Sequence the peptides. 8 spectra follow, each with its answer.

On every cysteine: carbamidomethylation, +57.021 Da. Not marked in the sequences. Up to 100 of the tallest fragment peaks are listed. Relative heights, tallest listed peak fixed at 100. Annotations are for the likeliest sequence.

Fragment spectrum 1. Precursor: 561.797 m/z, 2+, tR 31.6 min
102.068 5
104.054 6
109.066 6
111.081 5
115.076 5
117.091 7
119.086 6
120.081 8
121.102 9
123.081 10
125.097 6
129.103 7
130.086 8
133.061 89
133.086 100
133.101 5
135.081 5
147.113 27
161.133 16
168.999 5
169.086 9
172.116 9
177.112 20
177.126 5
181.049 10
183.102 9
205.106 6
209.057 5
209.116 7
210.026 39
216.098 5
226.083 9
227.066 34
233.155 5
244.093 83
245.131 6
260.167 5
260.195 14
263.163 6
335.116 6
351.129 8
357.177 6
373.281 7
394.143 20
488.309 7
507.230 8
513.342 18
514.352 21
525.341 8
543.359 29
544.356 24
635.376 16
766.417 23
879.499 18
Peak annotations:
m/z 244.093: b2
m/z 227.066: b2-NH3
m/z 147.113: y1
m/z 766.417: y6
m/z 394.143: int MFD
m/z 879.499: y7
m/z 635.376: y5
m/z 260.195: y2
m/z 226.083: b2-H2O
m/z 130.086: y1-NH3
m/z 120.081: imm. F
m/z 507.230: int LMFD
m/z 129.103: y1-H2O
m/z 373.281: y3
m/z 488.309: y4
m/z 357.177: b3
m/z 104.054: imm. M
m/z 216.098: a2
Top candidate: DQLMFDLLK
Posterior probability: 0.99
Alternative assignments: n/a
Intensity explained: 37%; Measured neutral mass: 1121.579 Da

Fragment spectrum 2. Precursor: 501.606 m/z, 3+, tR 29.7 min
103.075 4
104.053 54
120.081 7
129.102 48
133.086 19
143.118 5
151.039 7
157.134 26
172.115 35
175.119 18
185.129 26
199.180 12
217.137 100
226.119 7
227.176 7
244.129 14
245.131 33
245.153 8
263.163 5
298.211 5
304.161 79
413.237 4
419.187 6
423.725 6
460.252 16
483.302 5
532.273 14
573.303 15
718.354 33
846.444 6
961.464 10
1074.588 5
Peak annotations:
m/z 217.137: a2
m/z 304.161: y2
m/z 104.053: imm. M
m/z 718.354: y5
m/z 245.131: b2
m/z 157.134: int IA-CO
m/z 185.129: int IA
m/z 175.119: y1
m/z 573.303: y9++
m/z 244.129: int DK
m/z 532.273: y4
m/z 199.180: int LI-CO
m/z 961.464: y7
m/z 227.176: int LI
m/z 419.187: y3
m/z 846.444: y6
m/z 423.725: y6++
m/z 298.211: int LIA
m/z 413.237: int IALD
Top candidate: MLIALDKWLDER
Posterior probability: 0.99
Alternative assignments: n/a
Intensity explained: 73%; Measured neutral mass: 1501.796 Da

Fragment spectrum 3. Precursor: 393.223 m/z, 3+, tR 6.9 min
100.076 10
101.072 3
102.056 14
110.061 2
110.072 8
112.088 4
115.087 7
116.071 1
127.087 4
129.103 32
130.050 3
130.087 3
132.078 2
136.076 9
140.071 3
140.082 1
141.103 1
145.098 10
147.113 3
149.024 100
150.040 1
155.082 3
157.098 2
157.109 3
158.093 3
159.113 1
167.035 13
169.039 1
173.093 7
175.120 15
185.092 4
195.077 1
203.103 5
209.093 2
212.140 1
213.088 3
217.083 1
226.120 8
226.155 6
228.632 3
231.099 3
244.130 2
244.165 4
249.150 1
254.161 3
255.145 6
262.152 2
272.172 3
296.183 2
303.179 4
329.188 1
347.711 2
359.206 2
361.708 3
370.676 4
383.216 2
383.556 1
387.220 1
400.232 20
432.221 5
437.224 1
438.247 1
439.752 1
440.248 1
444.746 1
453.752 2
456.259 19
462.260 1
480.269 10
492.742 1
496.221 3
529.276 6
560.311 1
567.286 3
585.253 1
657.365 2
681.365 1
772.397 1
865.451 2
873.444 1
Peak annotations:
m/z 456.259: y4
m/z 175.120: y1
m/z 480.269: b4-NH3
m/z 255.145: y2-NH3
m/z 112.088: imm. R-NH3
m/z 361.708: b6++
m/z 567.286: y5-NH3
m/z 158.093: y1-NH3
m/z 228.632: y4++
m/z 157.109: b2++
m/z 272.172: y2
m/z 101.072: imm. Q
m/z 254.161: y2-H2O
m/z 296.183: b2-NH3
m/z 453.752: b8++
m/z 359.206: y3
m/z 865.451: y8
m/z 681.365: y6
m/z 438.247: y4-H2O
m/z 444.746: b8-H2O++
m/z 249.150: b4++
m/z 387.220: precursor-H2O+++
Top candidate: RRPSPQPSPR
Posterior probability: 0.99
Alternative assignments: n/a
Intensity explained: 21%; Measured neutral mass: 1176.647 Da

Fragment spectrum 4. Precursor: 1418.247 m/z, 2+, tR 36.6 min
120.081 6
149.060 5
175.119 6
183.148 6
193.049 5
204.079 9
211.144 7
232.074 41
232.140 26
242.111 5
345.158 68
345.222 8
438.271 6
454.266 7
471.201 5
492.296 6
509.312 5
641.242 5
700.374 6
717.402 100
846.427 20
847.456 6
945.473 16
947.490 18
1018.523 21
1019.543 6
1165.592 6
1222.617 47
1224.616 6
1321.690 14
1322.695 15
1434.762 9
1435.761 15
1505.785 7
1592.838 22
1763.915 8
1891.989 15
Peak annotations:
m/z 717.402: y6
m/z 345.158: b3
m/z 1222.617: y11
m/z 232.074: b2
m/z 232.140: y2
m/z 1592.838: y15
m/z 1018.523: y9
m/z 846.427: b8
m/z 947.490: y8
m/z 945.473: b9
m/z 1322.695: y12 13C
m/z 1435.761: y13 13C
m/z 1321.690: y12
m/z 204.079: a2
m/z 1434.762: y13
m/z 345.222: y3
m/z 1505.785: y14
m/z 211.144: int PL
m/z 438.271: int PLVQ
m/z 492.296: y4
m/z 175.119: y1
m/z 1165.592: y10
m/z 700.374: y6-NH3
m/z 120.081: imm. F
m/z 183.148: int PL-CO
m/z 242.111: int SGP
Top candidate: CALFSGPLVQAVSALVGFATEPQFLGR
Posterior probability: 0.99
Alternative assignments: n/a
Intensity explained: 87%; Measured neutral mass: 2834.479 Da

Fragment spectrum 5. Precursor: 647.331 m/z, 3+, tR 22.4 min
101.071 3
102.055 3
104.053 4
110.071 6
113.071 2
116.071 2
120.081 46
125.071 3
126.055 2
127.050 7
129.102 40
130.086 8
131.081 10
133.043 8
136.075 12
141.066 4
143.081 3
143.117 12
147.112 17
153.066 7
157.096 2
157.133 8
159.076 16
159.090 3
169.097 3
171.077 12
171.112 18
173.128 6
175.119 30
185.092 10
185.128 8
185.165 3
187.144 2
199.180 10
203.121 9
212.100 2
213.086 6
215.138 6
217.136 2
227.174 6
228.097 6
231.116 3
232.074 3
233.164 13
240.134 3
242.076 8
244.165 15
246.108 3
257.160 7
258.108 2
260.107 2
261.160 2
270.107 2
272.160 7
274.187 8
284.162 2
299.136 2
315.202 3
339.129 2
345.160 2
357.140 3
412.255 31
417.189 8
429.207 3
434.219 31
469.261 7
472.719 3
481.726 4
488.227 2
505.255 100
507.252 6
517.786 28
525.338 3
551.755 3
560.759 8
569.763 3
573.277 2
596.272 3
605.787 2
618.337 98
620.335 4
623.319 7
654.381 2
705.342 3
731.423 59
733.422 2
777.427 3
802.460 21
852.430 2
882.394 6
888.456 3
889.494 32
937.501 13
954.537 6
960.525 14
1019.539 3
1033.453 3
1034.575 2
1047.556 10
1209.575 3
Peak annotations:
m/z 505.255: y4
m/z 618.337: y5
m/z 731.423: y6
m/z 129.102: int GV-CO
m/z 889.494: y8
m/z 434.219: y3
m/z 175.119: y1
m/z 802.460: y7
m/z 171.112: b2
m/z 159.076: int SA
m/z 960.525: y9
m/z 143.117: a2
m/z 1047.556: y10
m/z 131.081: int SA-CO
m/z 199.180: int LL-CO
m/z 157.133: int AL-CO
m/z 274.187: y2
m/z 133.043: imm. C(cam)
m/z 560.759: b11-H2O++
m/z 417.189: y3-NH3
m/z 185.128: int AL
m/z 272.160: int SAL
m/z 257.160: y2-NH3
m/z 227.174: int LL
m/z 228.097: int SAS-H2O
m/z 104.053: imm. M
m/z 141.066: int SA-H2O
m/z 481.726: b9-H2O++
m/z 705.342: b6
m/z 569.763: b11++
m/z 232.074: int AC
m/z 596.272: b12-H2O++
m/z 246.108: int SAS
m/z 345.160: int LAC
m/z 488.227: y4-NH3
m/z 260.107: int CV
m/z 157.096: int GV
Top candidate: LGVKCM[Oxidation]STSASALLACVR
Posterior probability: 0.99
Alternative assignments: n/a
Intensity explained: 61%; Measured neutral mass: 1938.971 Da

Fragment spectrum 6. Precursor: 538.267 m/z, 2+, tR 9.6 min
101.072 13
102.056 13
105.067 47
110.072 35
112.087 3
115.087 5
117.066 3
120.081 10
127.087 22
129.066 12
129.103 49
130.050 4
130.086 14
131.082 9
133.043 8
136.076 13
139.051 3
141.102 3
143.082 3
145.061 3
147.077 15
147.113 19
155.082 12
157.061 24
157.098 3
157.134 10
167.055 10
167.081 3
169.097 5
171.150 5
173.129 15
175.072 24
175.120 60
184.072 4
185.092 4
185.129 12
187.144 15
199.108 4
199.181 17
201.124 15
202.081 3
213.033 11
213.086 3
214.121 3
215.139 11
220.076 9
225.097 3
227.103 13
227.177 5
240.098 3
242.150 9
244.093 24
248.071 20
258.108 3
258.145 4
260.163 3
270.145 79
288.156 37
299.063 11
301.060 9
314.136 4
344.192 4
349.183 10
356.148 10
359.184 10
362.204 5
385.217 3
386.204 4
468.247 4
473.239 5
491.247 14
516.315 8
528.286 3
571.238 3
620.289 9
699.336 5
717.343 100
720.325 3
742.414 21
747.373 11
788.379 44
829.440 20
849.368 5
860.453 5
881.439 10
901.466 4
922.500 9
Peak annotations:
m/z 717.343: y6
m/z 270.145: b3-H2O
m/z 129.103: y1-H2O
m/z 788.379: y7
m/z 288.156: b3
m/z 157.061: b2-H2O
m/z 175.072: b2
m/z 147.113: y1
m/z 147.077: a2
m/z 130.086: y1-NH3
m/z 491.247: y4
m/z 102.056: imm. E
m/z 101.072: imm. Q
m/z 356.148: int PEE
m/z 620.289: y5
m/z 362.204: y3
m/z 473.239: y4-H2O
m/z 699.336: y6-H2O
m/z 344.192: y3-H2O
m/z 901.466: y8
m/z 260.163: a3
m/z 571.238: int PEEQS
Top candidate: SSIAPEEQSK
Posterior probability: 0.99
Alternative assignments: n/a
Intensity explained: 43%; Measured neutral mass: 1074.519 Da

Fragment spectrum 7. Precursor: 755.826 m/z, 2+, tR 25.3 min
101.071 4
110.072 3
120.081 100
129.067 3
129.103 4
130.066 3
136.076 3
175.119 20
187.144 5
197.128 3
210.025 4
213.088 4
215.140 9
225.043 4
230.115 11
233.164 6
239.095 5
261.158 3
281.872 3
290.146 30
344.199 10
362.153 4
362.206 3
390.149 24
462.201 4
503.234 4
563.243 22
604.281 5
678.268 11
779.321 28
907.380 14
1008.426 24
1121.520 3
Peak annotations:
m/z 120.081: imm. F
m/z 290.146: y2
m/z 779.321: y7
m/z 390.149: b3
m/z 1008.426: y9
m/z 563.243: y5
m/z 175.119: y1
m/z 907.380: y8
m/z 230.115: int TQ
m/z 678.268: y6
m/z 344.199: int FLT-H2O
m/z 215.140: int LT
m/z 233.164: int FL-CO
m/z 604.281: b5
m/z 187.144: int LT-CO
m/z 101.071: imm. Q
m/z 362.153: a3
m/z 462.201: y4
m/z 503.234: b4
m/z 1121.520: y10
m/z 362.206: int FLT
m/z 197.128: int LT-H2O
m/z 261.158: int FL
Top candidate: [Gln->pyro-Glu]-QMFLTQTDTGDDR
Posterior probability: 0.99
Alternative assignments: n/a
Intensity explained: 91%; Measured neutral mass: 1509.637 Da

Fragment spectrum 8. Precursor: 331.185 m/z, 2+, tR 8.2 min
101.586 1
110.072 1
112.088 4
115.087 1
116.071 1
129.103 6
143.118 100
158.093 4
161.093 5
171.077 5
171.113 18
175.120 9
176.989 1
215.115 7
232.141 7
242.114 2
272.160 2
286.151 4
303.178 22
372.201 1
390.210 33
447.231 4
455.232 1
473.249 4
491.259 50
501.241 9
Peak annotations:
m/z 143.118: a2
m/z 491.259: y5
m/z 390.210: y4
m/z 303.178: y3
m/z 171.113: b2
m/z 175.120: y1
m/z 215.115: y2-NH3
m/z 232.141: y2
m/z 158.093: y1-NH3
m/z 112.088: imm. R-NH3
m/z 286.151: y3-NH3
m/z 473.249: y5-H2O
m/z 272.160: b3
m/z 372.201: y4-H2O
Top candidate: GLTSAGR
Posterior probability: 0.99
Alternative assignments: n/a
Intensity explained: 87%; Measured neutral mass: 660.355 Da

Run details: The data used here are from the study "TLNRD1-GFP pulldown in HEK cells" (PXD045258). This one is from Homo sapiens. Sample details: strain: HEK293T; material: cell lysate; genotype: transient expression of GFP-TLNRD1; treatment: GFP-TLNRD1 bait; medium: DMEM with 10% fetal bovine serum; extract: GFP-Trap pulldown. Proteins were proteolysed with trypsin. MS/MS on Orbitrap Fusion Lumos, fragmentation by HCD.